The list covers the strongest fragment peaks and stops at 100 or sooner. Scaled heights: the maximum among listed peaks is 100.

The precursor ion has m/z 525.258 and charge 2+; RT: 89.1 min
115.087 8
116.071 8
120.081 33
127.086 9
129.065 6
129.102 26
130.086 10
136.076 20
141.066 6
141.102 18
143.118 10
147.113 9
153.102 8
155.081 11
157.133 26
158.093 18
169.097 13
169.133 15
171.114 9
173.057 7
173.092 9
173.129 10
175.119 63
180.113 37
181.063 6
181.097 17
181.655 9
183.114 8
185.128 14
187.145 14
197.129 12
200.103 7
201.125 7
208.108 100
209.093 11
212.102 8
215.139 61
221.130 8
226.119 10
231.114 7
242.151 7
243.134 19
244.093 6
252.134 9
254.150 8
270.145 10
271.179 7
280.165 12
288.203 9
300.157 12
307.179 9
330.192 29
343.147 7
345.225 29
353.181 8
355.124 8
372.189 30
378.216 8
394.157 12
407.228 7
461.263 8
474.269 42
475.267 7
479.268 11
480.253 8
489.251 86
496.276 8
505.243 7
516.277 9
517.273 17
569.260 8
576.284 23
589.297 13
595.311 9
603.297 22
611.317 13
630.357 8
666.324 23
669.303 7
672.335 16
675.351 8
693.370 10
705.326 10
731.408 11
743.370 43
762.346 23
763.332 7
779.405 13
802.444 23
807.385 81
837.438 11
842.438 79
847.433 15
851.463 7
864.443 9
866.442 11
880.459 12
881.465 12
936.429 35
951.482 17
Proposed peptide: LEGFNPGGMK
Confidence in the match: 99%
PTMs: none
Matched intensity: 24%
Cleavages seen: 6 of 9
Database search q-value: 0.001
Protein match: S-sulfocysteine synthase (cysK2, Q79FV4)
Position in protein: 56-65
Observed mass: 1048.501 Da
Order not fixed by the main ion series: P6-M9
Peaks accounted for: imm(F) 120.081 | y1-H2O 129.102 | y1-NH3 130.086 | y1 147.113 | internal-PGG 212.102 | a2 215.139 | b2 243.134 | b3 300.157 | internal-PGGM 343.147 | y5 489.251 | y6 603.297 | y8 807.385 | y9 936.429

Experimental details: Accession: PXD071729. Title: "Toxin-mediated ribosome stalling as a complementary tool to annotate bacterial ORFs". The sample originates from Mycobacterium tuberculosis H37Rv. Digestion: trypsin. Instrument = Orbitrap Eclipse.